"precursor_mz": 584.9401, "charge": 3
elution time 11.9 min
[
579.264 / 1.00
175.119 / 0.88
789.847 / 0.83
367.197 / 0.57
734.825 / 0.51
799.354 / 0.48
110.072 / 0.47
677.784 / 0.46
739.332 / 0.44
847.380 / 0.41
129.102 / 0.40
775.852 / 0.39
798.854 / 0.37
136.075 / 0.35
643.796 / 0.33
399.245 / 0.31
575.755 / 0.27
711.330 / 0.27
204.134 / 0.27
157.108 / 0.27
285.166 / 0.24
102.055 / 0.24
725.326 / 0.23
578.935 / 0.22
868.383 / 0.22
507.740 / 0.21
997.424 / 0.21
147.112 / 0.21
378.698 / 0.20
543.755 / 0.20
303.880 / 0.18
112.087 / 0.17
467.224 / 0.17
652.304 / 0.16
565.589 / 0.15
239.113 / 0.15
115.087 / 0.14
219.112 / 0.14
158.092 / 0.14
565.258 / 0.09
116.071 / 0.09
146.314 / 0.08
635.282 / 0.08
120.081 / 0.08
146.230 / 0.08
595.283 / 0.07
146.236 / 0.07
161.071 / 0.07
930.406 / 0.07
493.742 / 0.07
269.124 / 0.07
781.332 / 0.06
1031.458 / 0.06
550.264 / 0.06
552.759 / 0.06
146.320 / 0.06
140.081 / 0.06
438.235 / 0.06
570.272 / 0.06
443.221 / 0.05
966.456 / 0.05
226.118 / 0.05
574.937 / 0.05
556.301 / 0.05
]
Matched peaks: 175.119: y1 +R, 467.224: y3 +YE, 595.283: y4 +Q, 652.304: y5 +G, 739.332: y6 +S, 868.383: y7 +E, 997.424: y8 +E, 734.825: y11(2+) +PW[+31.9898]R, 798.854: y12(2+) +Q, 285.166: b2 +RQ, 378.698: b5(2+) +PW[+31.9898]R, 443.221: b6(2+) +E, 507.740: b7(2+) +E, 643.796: b10(2+) +SGQ, 725.326: b11(2+) +Y, 789.847: b12(2+) +E, 157.108: y1-H2O, 158.092: y1-NH3, 635.282: y5-NH3, 677.784: y10-NH3(2+), 781.332: b12-NH3(2+), 578.935: prec-H2O(3+), 579.264: prec-NH3(3+), 226.118: internal-QP, 102.055: E immonium, 112.087: R-NH3 immonium, 136.075: Y immonium, 799.354: y12(2+) 13C
Putative peptide: RQPW[+31.9898]REESGQYER
Probability: 0.85
Backbone bonds with an ion: 10 of 12; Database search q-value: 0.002; Organism: Homo sapiens

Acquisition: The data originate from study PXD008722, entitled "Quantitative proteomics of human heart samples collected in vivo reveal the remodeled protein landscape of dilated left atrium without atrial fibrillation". Origin (species): Homo sapiens. Digested with trypsin. Recorded with HCD fragmentation (instrument: Q Exactive).